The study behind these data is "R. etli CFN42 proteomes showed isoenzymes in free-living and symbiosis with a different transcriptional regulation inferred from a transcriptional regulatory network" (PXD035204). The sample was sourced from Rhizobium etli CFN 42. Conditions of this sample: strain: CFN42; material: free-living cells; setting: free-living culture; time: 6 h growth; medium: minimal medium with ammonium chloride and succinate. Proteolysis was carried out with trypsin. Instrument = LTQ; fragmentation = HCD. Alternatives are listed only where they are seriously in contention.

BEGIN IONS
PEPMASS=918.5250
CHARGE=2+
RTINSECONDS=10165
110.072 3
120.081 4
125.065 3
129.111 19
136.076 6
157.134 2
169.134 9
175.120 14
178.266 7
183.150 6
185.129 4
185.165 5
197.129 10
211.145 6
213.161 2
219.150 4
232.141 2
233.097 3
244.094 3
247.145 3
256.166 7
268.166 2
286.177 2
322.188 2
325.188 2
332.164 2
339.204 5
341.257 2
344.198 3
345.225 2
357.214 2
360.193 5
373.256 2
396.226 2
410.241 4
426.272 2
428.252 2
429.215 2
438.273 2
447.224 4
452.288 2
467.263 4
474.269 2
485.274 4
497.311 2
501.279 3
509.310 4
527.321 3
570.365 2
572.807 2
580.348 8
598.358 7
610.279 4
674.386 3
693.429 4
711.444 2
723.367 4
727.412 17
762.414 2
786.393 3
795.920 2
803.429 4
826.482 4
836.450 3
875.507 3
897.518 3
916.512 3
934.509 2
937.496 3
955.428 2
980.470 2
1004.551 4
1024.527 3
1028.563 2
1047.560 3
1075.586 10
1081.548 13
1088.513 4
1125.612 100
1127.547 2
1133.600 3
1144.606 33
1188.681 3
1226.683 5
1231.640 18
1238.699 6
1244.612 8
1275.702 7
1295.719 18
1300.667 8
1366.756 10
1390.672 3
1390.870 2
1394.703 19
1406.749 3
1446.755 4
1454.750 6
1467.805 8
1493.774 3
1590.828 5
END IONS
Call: LAALTAGLPMAVPGVAIDR
Match probability: 99%
Modified residues: none | Elemental formula: C82H142N22O23S | Monoisotopic mass: 1835.0339 Da | Precursor mass error: +0.8 ppm | Backbone bonds with an ion: 13 of 18 | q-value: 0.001 | Source protein: Acetyl-CoA acetyltransferase (Beta-ketothiolase) protein (phbAf, Q2JZS8) | Position in protein: 77-95 | Protein's organism: Rhizobium etli | Order not fixed by the main ion series: L1-A2, P13-V15, A16-D18
Peaks accounted for: 157.134 (a2) | 175.120 (y1) | 185.129 (b2) | 256.166 (b3) | 268.166 (internal-GLP) | 286.177 (internal-ALT) | 325.188 (internal-AVPG) | 339.204 (internal-AGLP) | 357.214 (internal-AALT) | 438.273 (internal-PGVAI) | 452.288 (b5-H2O) | 474.269 (y4) | 570.365 (a7) | 580.348 (b7-H2O) | 598.358 (b7) | 693.429 (b8-H2O) | 711.444 (b8) | 727.412 (y7) | 826.482 (y8) | 897.518 (y9) | 1028.563 (y10) | 1125.612 (y11) | 1188.681 (b13-H2O) | 1238.699 (y12) | 1295.719 (y13) | 1366.756 (y14) | 1467.805 (y15)